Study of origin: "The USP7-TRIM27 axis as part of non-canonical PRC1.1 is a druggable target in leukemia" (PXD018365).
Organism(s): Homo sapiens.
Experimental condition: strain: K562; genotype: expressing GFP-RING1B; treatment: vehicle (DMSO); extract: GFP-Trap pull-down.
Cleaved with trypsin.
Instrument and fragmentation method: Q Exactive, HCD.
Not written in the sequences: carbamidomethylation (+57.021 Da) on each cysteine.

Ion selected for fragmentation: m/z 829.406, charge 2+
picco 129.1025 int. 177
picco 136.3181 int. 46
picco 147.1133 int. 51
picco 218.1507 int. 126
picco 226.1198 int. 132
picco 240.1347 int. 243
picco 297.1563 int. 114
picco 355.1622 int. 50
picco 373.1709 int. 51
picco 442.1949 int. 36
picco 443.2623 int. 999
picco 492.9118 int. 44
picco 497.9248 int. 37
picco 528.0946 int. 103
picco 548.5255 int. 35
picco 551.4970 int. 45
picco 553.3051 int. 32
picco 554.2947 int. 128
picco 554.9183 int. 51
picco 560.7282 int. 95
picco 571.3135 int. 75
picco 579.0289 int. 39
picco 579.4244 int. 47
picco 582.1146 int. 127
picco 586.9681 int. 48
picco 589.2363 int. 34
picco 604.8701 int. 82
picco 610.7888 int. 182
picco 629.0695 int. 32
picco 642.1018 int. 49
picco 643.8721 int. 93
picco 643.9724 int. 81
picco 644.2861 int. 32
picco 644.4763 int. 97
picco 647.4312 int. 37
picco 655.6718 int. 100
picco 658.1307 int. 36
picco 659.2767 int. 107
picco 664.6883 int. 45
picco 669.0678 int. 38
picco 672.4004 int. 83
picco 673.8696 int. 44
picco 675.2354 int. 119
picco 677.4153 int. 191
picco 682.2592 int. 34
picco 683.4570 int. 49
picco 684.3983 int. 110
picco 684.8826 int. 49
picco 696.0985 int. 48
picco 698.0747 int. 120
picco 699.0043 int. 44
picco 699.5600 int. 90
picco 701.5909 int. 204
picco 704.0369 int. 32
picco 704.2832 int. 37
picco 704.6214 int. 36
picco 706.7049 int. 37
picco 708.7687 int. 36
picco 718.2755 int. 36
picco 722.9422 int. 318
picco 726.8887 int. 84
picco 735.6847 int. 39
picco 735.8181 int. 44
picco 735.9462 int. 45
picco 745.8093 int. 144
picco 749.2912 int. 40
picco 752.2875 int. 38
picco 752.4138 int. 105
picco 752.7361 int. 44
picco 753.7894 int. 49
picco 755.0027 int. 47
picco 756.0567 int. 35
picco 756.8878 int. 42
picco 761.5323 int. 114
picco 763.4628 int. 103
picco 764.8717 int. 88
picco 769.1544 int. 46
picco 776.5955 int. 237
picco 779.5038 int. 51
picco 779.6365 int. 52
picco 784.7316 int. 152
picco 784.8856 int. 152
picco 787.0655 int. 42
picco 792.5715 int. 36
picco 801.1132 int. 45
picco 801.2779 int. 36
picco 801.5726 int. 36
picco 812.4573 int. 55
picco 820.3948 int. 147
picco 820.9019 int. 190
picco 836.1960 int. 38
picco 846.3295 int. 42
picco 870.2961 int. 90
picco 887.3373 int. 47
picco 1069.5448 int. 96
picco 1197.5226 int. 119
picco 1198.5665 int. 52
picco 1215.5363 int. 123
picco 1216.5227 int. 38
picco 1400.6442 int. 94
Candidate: EKDSEEQQLQPQAK
Conf.: 99%
Modified residues: none
Molecular formula: C68H112N20O28
Theoretical neutral mass: 1656.7955 Da
Bonds covered: 11 of 13
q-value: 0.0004
Taxon: Homo sapiens
Measured neutral mass: 1656.797 Da
Order not shown by the fragments: S4-E5, P11-Q12
Ions assigned: 129.1025: y1-H2O, 147.1133: y1, 218.1507: y2, 240.1347: b2-H2O, 355.1622: b3-H2O, 373.1709: b3, 442.1949: b4-H2O, 443.2623: y4, 554.2947: y5-NH3, 571.3135: y5, 589.2363: b5, 684.3983: y6, 718.2755: b6, 764.8717: y13^2+, 812.4573: y7, 820.3948: p-H2O^2+, 820.9019: p-NH3^2+, 846.3295: b7, 1069.5448: y9, 1197.5226: b10-H2O, 1215.5363: b10, 1400.6442: y12